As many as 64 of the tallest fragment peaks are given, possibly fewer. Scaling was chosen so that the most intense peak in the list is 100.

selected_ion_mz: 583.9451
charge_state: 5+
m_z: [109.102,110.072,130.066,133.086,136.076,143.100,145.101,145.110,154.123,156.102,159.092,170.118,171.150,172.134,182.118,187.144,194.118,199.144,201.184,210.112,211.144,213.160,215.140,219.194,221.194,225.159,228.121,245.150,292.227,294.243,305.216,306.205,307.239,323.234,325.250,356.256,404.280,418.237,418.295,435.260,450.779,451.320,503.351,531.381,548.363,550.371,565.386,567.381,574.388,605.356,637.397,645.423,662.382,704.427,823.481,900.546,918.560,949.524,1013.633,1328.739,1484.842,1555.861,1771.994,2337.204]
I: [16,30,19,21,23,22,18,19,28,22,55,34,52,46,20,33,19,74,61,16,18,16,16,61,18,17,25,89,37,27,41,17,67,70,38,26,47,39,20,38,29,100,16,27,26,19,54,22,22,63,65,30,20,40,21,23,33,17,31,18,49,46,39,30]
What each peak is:
mz,ion
451.320,y1 +K(+304.21)
637.397,y2 +W
823.481,y3 +W
1484.842,y6 +NK(+304.21)D
1771.994,y9 +SSI
605.356,b3 +(+304.21)-KGD
704.427,b4 +V
918.560,b6 +LT
900.546,b6-H2O
450.779,b6-H2O^2
1013.633,b7-H2O
662.382,internal NK(+304.21)D
159.092,W immonium
305.216,cleaved tag
Likeliest peptide: (+304.21)-KGDVLTLLSSINK(+304.21)DWWK(+304.21)
Confidence: 0.60
Other candidates: K(+304.21)GDVLTLLSSINK(+304.21)DWWK(+304.21) (0.40)
These differ only in where the modification sits.
Protein: Spectrin alpha chain, erythrocytic 1 (SPTA1, P02549)
Species: Homo sapiens
Observed mass: 2914.689 Da

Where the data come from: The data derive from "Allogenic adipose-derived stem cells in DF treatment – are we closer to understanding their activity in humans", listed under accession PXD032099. The sample was prepared from Homo sapiens. Sample details: material: wound scraping; clinical group: neuropathic diabetic foot ulcer. The proteins underwent trypsin digestion. The instrument was Q Exactive. Where isotope peaks gave a fragment's charge, it was converted to its singly charged m/z.